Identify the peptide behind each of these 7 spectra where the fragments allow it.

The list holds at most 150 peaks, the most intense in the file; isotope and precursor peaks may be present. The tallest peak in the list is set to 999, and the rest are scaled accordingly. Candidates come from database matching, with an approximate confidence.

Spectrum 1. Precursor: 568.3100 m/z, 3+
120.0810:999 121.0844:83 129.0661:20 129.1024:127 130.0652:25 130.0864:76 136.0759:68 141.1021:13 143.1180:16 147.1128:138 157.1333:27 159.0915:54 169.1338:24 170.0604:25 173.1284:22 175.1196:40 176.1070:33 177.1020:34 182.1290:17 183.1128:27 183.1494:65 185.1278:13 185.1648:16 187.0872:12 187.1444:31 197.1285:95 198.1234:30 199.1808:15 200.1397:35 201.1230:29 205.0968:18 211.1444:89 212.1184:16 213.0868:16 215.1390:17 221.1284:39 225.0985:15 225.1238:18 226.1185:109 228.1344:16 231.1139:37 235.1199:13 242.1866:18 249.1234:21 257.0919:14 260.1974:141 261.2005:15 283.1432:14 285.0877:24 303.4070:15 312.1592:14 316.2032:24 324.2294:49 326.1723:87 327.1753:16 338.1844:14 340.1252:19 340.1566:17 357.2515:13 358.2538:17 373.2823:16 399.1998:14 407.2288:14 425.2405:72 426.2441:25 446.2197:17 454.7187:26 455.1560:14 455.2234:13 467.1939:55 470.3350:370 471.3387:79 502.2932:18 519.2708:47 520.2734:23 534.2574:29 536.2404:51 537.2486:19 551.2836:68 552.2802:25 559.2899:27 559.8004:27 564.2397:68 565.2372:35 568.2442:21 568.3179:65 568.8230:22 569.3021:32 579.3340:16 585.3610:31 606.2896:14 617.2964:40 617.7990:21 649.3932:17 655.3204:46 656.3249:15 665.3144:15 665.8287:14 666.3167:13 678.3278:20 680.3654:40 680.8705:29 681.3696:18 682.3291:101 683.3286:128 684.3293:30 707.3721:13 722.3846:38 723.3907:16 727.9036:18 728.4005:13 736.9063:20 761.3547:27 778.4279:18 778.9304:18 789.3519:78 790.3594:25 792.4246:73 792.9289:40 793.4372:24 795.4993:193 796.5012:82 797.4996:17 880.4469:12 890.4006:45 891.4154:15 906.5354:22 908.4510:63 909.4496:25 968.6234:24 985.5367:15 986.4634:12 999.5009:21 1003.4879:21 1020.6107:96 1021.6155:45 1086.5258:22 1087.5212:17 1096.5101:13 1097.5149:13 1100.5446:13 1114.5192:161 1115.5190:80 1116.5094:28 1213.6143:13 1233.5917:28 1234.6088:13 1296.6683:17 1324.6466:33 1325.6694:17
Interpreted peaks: 147.1128 y1 +K, 260.1974 y2 +L, 373.2823 y3 +L, 187.1444 y3^2+, 470.3350 y4 +P, 585.3610 y5 +D, 795.4993 y7 +PI, 1020.6107 y9 +PQ, 579.3340 y10^2+ +H, 727.9036 y13^2+ +ISD(-18.01), 778.4279 y14^2+ +T, 249.1234 b2 +FT, 454.7187 b8^2+, 1233.5917 b11 +PID, 617.2964 b11^2+, 665.8287 b12^2+ +P, 129.1024 y1-H2O, 130.0864 y1-NH3, 242.1866 y2-H2O, 906.5354 y8-NH3, 502.2932 y9-NH3^2+, 231.1139 b2-H2O, 1100.5446 b10-H2O, 221.1284 a2, 173.1284 int IS-CO, 183.1128 int IS-H2O, 183.1494 int PI-CO, 197.1285 int TI-H2O, 198.1234 int PQ-CO, 201.1230 int IS, 211.1444 int PI, 213.0868 int DP, 215.1390 int TI, 226.1185 int PQ, 235.1199 int HP, 324.2294 int PLL, 326.1723 int PID, 551.2836 int PQPID, 649.3932 int PIDPLL, 120.0810 imm. F, 121.0844 imm. F isotope, 261.2005 y2 isotope, 327.1753 int PID isotope, 455.2234 b8^2+ isotope, 471.3387 y4 isotope, 617.7990 b11^2+ isotope, 728.4005 y13^2+ isotope, 778.9304 y14^2+ isotope, 796.5012 y7 isotope, 797.4996 y7 2nd isotope, 1021.6155 y9 isotope
Call: FTISD(-18.01)HPQPIDPLLK - 40%; or FT(-18.01)ISDHPQPIDPLLK - 20%; or FTIS(-18.01)DHPQPIDPLLK - 15%

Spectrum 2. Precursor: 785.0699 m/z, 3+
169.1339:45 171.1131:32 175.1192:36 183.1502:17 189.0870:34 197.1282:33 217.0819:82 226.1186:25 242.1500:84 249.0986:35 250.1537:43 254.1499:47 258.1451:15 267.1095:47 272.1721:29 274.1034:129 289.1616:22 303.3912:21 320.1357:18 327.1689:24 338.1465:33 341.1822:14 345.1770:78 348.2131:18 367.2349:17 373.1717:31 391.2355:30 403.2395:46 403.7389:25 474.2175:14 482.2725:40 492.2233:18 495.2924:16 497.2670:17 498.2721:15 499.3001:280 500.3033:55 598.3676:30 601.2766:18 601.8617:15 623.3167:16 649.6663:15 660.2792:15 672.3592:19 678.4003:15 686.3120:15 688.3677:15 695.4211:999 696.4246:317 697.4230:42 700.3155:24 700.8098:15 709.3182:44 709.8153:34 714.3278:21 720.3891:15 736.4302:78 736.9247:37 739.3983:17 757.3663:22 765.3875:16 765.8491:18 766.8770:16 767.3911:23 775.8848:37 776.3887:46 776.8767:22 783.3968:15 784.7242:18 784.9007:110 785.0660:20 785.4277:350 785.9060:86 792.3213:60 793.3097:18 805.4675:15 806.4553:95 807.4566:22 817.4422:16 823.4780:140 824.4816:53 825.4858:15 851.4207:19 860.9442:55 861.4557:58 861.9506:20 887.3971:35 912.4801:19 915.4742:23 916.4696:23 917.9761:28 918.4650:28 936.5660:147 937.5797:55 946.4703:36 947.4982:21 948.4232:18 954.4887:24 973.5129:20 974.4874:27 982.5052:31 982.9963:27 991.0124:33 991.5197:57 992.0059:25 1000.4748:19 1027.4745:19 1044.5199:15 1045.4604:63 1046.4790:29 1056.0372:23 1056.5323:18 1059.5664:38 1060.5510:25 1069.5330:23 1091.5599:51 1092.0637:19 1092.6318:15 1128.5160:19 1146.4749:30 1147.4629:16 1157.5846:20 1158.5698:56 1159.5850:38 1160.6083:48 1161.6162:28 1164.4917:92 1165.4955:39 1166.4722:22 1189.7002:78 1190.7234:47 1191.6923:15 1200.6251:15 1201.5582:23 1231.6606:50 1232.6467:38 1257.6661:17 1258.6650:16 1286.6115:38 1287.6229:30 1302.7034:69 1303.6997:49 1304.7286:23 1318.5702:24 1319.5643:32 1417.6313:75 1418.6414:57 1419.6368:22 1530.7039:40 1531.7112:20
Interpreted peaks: 175.1192 y1 +R, 289.1616 y3 +GG, 499.3001 y5 +PL, 250.1537 y5^2+, 598.3676 y6 +V, 695.4211 y7 +P, 348.2131 y7^2+, 823.4780 y8 +Q, 936.5660 y9 +L, 1189.7002 y12 +PGV, 1304.7286 y13 +D, 991.0124 y19^2+, 217.0819 b2 +SE, 274.1034 b3 +G, 373.1717 b4 +V, 792.3213 b8, 1164.4917 b11 +EKD, 1318.5702 b13 +PG, 1417.6313 b14 +V, 709.3182 b14^2+, 1530.7039 b15 +L, 765.8491 b15^2+, 482.2725 y5-NH3, 678.4003 y7-NH3, 806.4553 y8-NH3, 982.5052 y19-NH3^2+, 1060.5510 y21-NH3^2+, 1146.4749 b11-H2O, 1147.4629 b11-NH3, 700.3155 b14-H2O^2+, 189.0870 a2, 345.1770 a4, 785.0660 prec^3+, 169.1339 int PV-CO, 171.1131 int LG, 197.1282 int PV, 226.1186 int QP, 242.1500 int LQ, 254.1499 int PGV, 258.1451 int EK, 341.1822 int KDP, 367.2349 int PGVL, 495.2924 int PGVLQ, 500.3033 y5 isotope, 696.4246 y7 isotope, 697.4230 y7 2nd isotope, 709.8153 b14^2+ isotope, 807.4566 y8-NH3 isotope, 824.4816 y8 isotope, 825.4858 y8 2nd isotope, 991.5197 y19^2+ isotope, 1165.4955 b11 isotope, 1319.5643 b13 isotope, 1418.6414 b14 isotope, 1419.6368 b14 2nd isotope, 1531.7112 b15 isotope
Call: SEGVGTC(+71.04)SEKDPGVLQPVPLGGR - 70%

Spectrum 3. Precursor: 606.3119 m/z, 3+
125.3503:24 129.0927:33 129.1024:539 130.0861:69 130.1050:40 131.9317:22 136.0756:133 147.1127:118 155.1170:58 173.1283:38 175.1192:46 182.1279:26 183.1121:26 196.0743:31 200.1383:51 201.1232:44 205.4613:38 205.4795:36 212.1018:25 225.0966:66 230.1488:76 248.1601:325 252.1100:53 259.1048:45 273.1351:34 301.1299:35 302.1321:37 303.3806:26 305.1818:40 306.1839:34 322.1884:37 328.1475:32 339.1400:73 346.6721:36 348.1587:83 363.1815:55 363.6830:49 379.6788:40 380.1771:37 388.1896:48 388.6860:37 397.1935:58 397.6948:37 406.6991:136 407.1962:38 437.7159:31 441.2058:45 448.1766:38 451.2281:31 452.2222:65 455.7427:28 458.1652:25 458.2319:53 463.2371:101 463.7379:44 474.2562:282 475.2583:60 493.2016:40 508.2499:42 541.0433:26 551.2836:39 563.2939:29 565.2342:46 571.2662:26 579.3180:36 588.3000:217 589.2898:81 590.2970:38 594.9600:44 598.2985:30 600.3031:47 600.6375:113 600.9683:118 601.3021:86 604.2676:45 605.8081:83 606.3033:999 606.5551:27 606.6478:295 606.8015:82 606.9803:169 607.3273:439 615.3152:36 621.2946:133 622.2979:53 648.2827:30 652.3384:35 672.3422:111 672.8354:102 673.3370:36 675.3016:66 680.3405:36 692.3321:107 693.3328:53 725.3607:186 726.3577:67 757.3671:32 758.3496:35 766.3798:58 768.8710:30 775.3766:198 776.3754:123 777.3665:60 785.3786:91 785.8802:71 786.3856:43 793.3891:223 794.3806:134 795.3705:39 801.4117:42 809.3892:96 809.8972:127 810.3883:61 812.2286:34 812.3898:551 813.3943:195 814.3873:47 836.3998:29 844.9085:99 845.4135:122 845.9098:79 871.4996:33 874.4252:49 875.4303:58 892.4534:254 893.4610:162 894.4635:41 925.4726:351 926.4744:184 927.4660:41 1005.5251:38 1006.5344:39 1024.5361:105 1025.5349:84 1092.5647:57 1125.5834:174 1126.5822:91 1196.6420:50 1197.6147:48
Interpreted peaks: no ion series assigned
Call: no confident match

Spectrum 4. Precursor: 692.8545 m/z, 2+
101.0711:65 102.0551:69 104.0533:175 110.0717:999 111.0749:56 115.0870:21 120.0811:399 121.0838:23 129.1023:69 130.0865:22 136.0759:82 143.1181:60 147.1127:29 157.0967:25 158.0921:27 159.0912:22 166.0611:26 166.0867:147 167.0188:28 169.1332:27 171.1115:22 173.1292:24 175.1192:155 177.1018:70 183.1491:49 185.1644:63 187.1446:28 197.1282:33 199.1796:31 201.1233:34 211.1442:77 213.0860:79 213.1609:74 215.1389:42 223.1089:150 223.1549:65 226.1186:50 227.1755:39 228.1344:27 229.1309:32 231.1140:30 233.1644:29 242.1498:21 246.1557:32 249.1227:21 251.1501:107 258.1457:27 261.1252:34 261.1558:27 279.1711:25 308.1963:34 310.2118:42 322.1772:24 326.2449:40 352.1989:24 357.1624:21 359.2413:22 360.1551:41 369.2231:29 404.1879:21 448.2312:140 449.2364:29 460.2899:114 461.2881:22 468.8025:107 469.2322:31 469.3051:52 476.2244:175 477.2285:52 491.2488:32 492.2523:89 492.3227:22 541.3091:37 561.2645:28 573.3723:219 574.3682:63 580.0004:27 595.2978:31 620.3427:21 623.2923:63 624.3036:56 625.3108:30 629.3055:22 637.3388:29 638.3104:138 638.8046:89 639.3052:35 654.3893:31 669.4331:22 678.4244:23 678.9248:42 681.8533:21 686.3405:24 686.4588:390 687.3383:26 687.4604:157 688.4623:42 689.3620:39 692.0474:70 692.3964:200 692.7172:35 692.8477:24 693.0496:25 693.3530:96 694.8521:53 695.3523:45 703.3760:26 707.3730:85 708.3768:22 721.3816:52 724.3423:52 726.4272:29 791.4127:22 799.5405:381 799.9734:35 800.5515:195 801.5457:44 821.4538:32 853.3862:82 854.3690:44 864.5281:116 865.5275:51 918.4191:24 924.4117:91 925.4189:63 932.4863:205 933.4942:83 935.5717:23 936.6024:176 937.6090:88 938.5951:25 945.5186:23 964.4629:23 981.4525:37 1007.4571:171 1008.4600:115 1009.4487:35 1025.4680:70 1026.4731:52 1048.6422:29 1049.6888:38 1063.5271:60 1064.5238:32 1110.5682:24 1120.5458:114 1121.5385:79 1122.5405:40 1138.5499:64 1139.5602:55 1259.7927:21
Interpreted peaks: 166.0867 y1 +F, 223.1089 y2 +G, 322.1772 y3 +V, 261.1252 b2 +YP, 620.3427 b5 +LVF, 707.3730 b6 +S, 932.4863 b8 +PQ, 1063.5271 b9 +M, 689.3620 b6-H2O, 101.0711 imm. Q, 104.0533 imm. M, 120.0811 imm. F, 136.0759 imm. Y, 121.0838 imm. F isotope, 708.3768 b6 isotope, 933.4942 b8 isotope, 1064.5238 b9 isotope
Call: YPLVFSPQMVGF - 70%

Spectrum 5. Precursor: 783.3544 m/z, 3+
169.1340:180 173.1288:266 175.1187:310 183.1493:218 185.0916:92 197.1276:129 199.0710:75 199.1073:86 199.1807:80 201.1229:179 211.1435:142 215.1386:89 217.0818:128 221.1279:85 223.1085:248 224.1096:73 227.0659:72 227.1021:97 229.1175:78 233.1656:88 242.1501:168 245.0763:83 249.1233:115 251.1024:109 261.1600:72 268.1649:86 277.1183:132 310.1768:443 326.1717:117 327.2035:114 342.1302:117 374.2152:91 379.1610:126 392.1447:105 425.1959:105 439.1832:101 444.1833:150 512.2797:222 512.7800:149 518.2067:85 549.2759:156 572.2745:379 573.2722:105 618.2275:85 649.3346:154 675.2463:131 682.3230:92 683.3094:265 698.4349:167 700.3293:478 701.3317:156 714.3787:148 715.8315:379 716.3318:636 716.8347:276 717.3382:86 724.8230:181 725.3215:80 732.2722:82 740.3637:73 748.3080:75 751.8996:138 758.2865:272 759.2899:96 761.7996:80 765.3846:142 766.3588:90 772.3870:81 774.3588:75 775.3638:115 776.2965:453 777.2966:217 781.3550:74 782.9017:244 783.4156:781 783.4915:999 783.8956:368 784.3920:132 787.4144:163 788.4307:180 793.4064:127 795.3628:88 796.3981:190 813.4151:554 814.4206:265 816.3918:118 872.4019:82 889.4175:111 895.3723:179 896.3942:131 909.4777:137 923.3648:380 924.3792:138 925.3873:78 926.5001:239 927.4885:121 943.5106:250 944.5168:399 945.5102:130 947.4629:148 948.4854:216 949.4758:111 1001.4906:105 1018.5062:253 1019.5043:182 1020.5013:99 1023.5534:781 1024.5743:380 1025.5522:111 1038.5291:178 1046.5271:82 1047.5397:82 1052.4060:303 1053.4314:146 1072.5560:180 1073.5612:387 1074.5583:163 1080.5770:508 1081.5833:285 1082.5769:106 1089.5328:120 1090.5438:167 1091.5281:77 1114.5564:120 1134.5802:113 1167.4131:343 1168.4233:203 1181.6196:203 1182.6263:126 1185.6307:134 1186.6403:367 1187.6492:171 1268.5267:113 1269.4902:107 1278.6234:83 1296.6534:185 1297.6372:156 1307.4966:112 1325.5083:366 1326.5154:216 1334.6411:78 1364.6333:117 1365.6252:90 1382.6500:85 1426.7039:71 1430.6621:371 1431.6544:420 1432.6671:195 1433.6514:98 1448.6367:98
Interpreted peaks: 310.1768 y2 +YK, 572.2745 y4 +FD, 700.3293 y5 +Q, 813.4151 y6 +L, 926.5001 y7 +L, 1023.5534 y8 +P, 512.2797 y8^2+, 1080.5770 y9 +G, 1181.6196 y10 +T, 1296.6534 y11 +D, 444.1833 b4, 618.2275 b5 +C(+71.04), 675.2463 b6 +G, 776.2965 b7 +T, 923.3648 b8 +F, 1052.4060 b9 +E, 1325.5083 b12 +DTG, 682.3230 y5-H2O, 683.3094 y5-NH3, 796.3981 y6-NH3, 909.4777 y7-NH3, 1278.6234 y11-H2O, 758.2865 b7-H2O, 1307.4966 b12-H2O, 748.3080 a7, 895.3723 a8, 268.1649 int GPL, 392.1447 int FED, 714.3787 int PLLQFD, 512.7800 y8^2+ isotope, 701.3317 y5 isotope, 759.2899 b7-H2O isotope, 777.2966 b7 isotope, 814.4206 y6 isotope, 1081.5833 y9 isotope, 1182.6263 y10 isotope, 1326.5154 b12 isotope
Call: GRDDC(+71.04)GTFEDTGPLLQFDYK - 70%

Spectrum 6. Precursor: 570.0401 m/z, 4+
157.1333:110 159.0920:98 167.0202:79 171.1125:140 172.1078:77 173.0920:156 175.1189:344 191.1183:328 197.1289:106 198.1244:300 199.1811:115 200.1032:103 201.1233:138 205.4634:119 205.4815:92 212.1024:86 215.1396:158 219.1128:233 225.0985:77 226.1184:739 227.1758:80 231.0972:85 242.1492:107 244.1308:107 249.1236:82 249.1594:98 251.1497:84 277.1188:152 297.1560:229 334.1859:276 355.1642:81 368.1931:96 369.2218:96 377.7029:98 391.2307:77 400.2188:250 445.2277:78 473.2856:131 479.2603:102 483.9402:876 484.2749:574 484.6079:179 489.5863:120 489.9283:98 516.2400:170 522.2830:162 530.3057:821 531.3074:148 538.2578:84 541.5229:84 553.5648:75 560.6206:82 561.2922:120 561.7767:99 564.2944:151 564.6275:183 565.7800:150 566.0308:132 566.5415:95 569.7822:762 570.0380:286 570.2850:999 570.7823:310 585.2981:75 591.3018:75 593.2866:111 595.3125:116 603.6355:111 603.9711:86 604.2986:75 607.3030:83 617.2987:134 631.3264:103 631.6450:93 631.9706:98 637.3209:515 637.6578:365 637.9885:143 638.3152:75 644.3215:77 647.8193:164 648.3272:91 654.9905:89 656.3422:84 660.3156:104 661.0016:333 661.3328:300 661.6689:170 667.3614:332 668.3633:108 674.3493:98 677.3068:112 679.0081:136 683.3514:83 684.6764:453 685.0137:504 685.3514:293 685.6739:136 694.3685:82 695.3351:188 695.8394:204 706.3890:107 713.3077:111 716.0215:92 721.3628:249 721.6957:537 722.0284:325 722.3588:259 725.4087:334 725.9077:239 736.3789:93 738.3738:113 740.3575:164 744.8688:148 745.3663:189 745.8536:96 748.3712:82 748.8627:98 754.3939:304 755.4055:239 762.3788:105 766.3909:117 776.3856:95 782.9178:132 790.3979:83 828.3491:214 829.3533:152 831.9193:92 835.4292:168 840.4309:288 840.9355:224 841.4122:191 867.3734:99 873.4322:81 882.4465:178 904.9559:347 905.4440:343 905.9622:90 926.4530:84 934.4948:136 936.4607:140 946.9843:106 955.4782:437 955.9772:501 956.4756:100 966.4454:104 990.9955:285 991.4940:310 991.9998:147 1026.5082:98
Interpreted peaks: 175.1189 y1 +R, 473.2856 y4 +VQA, 530.3057 y5 +G, 667.3614 y6 +H, 334.1859 y6^2+, 754.3939 y7 +S, 377.7029 y7^2+, 882.4465 y8 +Q, 725.4087 y13^2+, 483.9402 y13^3+, 782.9178 y14^2+ +D, 522.2830 y14^3+, 840.4309 y15^2+ +D, 560.6206 y15^3+, 904.9559 y16^2+ +E, 603.6355 y16^3+, 955.4782 y17^2+ +T, 637.3209 y17^3+, 990.9955 y18^2+ +A, 661.0016 y18^3+, 1026.5082 y19^2+ +A, 684.6764 y19^3+, 226.1184 b2 +PQ, 297.1560 b3 +A, 368.1931 b4 +A, 713.3077 b7 +TED, 828.3491 b8 +D, 762.3788 b14^2+, 736.3789 y7-H2O, 831.9193 y15-NH3^2+, 198.1244 a2, 565.7800 prec-NH3^4+, 570.0380 prec^4+, 172.1078 int QA-CO, 173.0920 int AT, 200.1032 int QA, 225.0985 int SH, 231.0972 int TE, 242.1492 int QL, 244.1308 int AAT, 484.2749 y13^3+ isotope, 484.6079 y13^3+ 2nd isotope, 531.3074 y5 isotope, 566.0308 prec-NH3^4+ isotope, 603.9711 y16^3+ isotope, 637.6578 y17^3+ isotope, 637.9885 y17^3+ 2nd isotope, 661.3328 y18^3+ isotope, 661.6689 y18^3+ 2nd isotope, 668.3633 y6 isotope, 685.0137 y19^3+ isotope, 685.3514 y19^3+ 2nd isotope, 725.9077 y13^2+ isotope, 829.3533 b8 isotope, 840.9355 y15^2+ isotope, 955.9772 y17^2+ isotope, 956.4756 y17^2+ 2nd isotope, 991.4940 y18^2+ isotope, 991.9998 y18^2+ 2nd isotope
Call: PQAATEDDIRGQLQSHGVQAR - 99%
Cleavage: one end was not made by the enzyme
Residues the ladder does not order: P1-Q2, I9-L13, V18-A20

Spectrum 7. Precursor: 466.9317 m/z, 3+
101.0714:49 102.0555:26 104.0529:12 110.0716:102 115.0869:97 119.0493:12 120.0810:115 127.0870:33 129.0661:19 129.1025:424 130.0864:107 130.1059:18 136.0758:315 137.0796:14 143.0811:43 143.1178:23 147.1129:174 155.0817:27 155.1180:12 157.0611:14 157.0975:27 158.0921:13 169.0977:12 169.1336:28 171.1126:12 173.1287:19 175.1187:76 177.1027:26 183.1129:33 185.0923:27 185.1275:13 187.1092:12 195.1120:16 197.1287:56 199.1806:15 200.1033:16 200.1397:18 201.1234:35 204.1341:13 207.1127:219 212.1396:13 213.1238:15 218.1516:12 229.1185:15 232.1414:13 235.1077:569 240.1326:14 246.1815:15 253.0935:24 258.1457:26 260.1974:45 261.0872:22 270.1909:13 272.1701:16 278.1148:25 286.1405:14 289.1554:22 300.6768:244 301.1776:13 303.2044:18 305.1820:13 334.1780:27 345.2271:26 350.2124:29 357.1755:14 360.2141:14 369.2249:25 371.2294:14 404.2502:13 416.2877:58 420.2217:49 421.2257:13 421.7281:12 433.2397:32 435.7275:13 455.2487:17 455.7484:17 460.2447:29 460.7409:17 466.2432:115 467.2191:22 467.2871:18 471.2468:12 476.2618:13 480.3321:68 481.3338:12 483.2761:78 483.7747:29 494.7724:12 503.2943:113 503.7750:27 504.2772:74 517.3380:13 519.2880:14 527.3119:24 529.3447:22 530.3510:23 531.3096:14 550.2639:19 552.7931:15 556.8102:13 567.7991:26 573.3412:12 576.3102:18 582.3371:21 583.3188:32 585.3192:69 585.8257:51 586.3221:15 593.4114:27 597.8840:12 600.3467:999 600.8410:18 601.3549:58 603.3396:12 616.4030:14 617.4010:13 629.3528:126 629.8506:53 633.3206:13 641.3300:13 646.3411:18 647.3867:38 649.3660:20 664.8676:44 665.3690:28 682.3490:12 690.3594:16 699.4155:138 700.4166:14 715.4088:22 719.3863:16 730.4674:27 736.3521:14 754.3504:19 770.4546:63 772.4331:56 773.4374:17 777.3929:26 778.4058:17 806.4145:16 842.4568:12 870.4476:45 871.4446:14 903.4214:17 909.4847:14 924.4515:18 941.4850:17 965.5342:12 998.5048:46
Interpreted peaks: 147.1129 y1 +K, 246.1815 y2 +V, 303.2044 y3 +G, 416.2877 y4 +I, 531.3096 y5 +D, 965.5342 y9, 483.2761 y9^2+, 556.8102 y10^2+ +F, 585.3192 y11^2+ +G, 649.3660 y12^2+ +K, 129.1025 y1-H2O, 130.0864 y1-NH3, 576.3102 y11-H2O^2+, 212.1396 b2-H2O, 213.1238 b2-NH3, 110.0716 imm. H, 120.0810 imm. F, 130.1059 y1-H2O isotope, 483.7747 y9^2+ isotope, 585.8257 y11^2+ isotope, 586.3221 y11^2+ 2nd isotope
Call: TKGFHT(-18.01)TIDIGVK - 15%; or TKGFHTT(-18.01)IDIGVK - 15%

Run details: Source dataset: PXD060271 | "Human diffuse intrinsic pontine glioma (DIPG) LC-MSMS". Sample species: Homo sapiens. The proteins had been digested by trypsin. The measurements used Q Exactive HF as the mass spectrometer and HCD for fragmentation.